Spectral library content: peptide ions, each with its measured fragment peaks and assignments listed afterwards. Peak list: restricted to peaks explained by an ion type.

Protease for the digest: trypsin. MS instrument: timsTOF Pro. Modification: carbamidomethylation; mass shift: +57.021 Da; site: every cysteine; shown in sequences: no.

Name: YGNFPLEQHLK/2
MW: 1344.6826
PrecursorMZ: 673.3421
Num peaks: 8
335.13 19 b3
397.25 6 y3
482.20 8 b4
506.28 6 y8++
525.31 12 y4
654.35 19 y5
864.48 100 y7
1182.61 7 y10
ID confidence: 99%

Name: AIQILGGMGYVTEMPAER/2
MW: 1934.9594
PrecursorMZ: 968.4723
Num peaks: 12
313.18 25 b3
426.26 91 b4
472.25 39 y4
539.35 38 b5
603.28 24 y5
653.40 36 b7
833.37 100 y7
876.42 30 y16++
932.44 28 y8
1152.53 64 y10
1397.60 24 y13
1398.61 30 y13 isotope
ID confidence: 99%

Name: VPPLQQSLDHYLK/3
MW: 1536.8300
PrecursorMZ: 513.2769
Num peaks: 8
423.27 34 y3
558.28 45 b10++
560.31 65 y4
662.85 42 y11-NH3++
675.34 47 y5
719.88 30 y12++
788.42 47 y6
875.45 100 y7
ID confidence: 99%